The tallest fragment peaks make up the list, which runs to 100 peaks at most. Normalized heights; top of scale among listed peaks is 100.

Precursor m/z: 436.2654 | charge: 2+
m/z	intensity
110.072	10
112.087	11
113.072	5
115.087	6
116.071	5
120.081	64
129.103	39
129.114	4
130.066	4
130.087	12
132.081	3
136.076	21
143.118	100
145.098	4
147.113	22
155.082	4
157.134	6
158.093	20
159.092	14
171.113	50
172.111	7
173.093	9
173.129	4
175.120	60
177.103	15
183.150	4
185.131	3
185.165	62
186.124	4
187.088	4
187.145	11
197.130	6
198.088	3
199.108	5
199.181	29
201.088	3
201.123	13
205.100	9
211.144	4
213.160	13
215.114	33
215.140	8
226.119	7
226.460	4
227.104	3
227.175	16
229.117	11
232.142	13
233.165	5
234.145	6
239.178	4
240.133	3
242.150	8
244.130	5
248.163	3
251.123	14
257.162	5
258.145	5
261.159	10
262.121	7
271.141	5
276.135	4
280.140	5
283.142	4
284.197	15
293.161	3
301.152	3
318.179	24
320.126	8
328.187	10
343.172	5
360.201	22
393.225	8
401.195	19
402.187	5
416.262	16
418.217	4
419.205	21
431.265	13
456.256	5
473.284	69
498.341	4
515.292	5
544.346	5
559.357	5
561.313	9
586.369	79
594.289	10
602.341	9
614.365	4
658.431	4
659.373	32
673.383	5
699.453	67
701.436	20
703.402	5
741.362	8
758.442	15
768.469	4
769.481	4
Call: IVDLIGNK (prob. 0.50) or IVDIIGNK (prob. 0.50)
Ions assigned (top candidate): 129.103: y1-H2O | 130.087: y1-NH3 | 147.113: y1 | 185.165: a2 | 213.160: b2 | 244.130: y2-NH3 | 261.159: y2 | 301.152: y3-NH3 | 318.179: y3 | 328.187: b3 | 431.265: y4 | 544.346: y5 | 659.373: y6 | 758.442: y7

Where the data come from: Digestion was done with trypsin. The technique used to fragment the peptides was HCD.